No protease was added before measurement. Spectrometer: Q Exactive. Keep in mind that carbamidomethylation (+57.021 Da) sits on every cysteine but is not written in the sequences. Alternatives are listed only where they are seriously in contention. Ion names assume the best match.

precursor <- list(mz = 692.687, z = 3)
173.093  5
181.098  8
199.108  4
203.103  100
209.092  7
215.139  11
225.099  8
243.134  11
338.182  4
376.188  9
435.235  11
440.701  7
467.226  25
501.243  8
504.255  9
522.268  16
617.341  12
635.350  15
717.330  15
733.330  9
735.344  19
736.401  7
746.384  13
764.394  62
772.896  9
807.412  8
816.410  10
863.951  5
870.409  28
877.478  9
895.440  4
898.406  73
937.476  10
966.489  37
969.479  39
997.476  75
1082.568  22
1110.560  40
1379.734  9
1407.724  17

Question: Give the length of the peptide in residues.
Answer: The peptide has 18 residues.

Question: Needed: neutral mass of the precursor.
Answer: (m/z − 1.00728) × 3 = 2075.039 Da.

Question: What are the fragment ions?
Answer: 181.098 PT-H2O internal | 199.108 PT internal | 203.103 y2 | 215.139 LE-CO internal | 225.099 HS internal | 243.134 LE internal | 338.182 TVH internal | 435.235 PTVH internal | 440.701 b7-H2O²⁺ | 467.226 HSLE internal | 501.243 b4 | 522.268 PTVHS internal | 635.350 PTVHSL internal | 717.330 b6-H2O | 735.344 b6 | 772.896 b13²⁺ | 807.412 b14-H2O²⁺ | 816.410 b14²⁺ | 863.951 b15-H2O²⁺ | 870.409 a7 | 898.406 b7 | 937.476 b16²⁺ | 966.489 y9 | 969.479 a8 | 997.476 b8 | 1082.568 a9 | 1110.560 b9 | 1379.734 a12 | 1407.724 b12

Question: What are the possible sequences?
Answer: SREQFSYVLPTVHSLEPS, 99%

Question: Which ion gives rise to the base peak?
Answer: The signal at m/z 203.103 is annotated y2: the last 2 residues (PS), charge 1+.